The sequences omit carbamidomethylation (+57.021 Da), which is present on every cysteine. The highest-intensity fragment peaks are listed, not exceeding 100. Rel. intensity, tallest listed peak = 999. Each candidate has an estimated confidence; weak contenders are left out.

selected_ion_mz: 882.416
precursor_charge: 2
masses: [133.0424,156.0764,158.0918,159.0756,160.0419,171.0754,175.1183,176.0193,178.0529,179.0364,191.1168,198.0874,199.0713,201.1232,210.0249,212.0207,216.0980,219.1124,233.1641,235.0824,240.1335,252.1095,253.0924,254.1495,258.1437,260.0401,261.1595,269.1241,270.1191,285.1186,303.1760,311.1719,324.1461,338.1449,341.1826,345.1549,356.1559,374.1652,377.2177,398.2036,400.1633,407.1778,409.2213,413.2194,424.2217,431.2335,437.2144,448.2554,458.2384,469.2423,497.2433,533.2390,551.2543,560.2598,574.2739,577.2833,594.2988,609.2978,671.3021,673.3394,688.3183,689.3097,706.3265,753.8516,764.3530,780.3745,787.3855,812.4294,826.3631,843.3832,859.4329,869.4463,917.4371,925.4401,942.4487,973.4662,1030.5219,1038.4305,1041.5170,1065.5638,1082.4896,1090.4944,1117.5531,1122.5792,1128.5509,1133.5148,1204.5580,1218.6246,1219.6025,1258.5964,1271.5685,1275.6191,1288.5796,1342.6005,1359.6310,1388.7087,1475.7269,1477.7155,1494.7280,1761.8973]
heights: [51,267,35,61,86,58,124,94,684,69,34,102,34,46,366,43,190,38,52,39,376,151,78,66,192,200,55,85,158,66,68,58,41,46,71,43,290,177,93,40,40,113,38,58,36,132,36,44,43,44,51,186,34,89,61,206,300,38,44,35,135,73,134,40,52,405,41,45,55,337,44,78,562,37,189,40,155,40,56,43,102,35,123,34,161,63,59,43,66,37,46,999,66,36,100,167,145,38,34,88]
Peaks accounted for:
133.0424  immonium C(cam)
156.0764  y1
240.1335  b3-H2O
252.1095  y2-H2O
253.0924  y2-NH3
258.1437  b3
270.1191  y2
407.1778  y3
437.2144  internal HEGL
458.2384  b5-H2O
560.2598  y5-NH3
577.2833  y5
671.3021  y12-H2O^2+
688.3183  y6-H2O
706.3265  y6
753.8516  y13^2+
826.3631  y7-NH3
843.3832  y7
942.4487  y8
1041.5170  y9
1128.5509  y10
1271.5685  y11-NH3
1288.5796  y11
1342.6005  y12-NH3
1359.6310  y12
1494.7280  b14
Suggested sequence: GSLFACSVVHEGLHNH (prob. 99%)
Theoretical neutral mass: 1762.8209 Da; Backbone bonds with an ion: 12 of 15; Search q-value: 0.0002; Termini: one end was not made by the enzyme

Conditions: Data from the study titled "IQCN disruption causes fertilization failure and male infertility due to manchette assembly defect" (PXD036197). Sample origin: Mus musculus. Cleavage enzyme: trypsin. The mass spectrometer used for acquisition was Q Exactive HF. These are deconvoluted peaks, so an ion of higher charge, the precursor included, can appear at its 1+ m/z.